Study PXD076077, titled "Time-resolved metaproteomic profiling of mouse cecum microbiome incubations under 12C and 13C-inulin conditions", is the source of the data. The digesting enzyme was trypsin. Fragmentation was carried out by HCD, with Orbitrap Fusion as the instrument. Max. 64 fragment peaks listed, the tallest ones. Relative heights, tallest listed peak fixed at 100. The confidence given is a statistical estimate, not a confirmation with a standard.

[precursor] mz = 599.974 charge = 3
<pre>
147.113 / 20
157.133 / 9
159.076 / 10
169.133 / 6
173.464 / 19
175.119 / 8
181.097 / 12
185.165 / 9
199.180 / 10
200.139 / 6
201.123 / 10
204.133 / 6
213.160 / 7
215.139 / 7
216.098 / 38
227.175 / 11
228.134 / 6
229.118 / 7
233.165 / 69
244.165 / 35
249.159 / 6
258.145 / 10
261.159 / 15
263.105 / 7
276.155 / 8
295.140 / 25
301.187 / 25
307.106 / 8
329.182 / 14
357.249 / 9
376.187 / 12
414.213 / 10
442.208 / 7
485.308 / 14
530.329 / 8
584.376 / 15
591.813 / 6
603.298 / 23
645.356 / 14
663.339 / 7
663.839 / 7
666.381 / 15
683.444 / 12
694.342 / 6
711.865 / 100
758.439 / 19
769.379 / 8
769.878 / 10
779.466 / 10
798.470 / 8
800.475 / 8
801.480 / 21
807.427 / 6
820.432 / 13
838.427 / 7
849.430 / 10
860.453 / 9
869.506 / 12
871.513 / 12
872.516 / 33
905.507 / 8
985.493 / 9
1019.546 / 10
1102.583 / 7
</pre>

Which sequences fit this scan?
FLDPPLHEFVPTEEK
P(correct): 99%
Competing matches: none found

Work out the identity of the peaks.
711.865 -> y12^2, 233.165 -> a2, 603.298 -> y5, 147.113 -> y1, 261.159 -> b2, 820.432 -> b7, 376.187 -> b3, 258.145 -> y2-H2O, 769.878 -> y13^2 M+1, 849.430 -> y7, 276.155 -> y2, 769.379 -> y13^2, 663.839 -> y11^2 M+1, 663.339 -> y11^2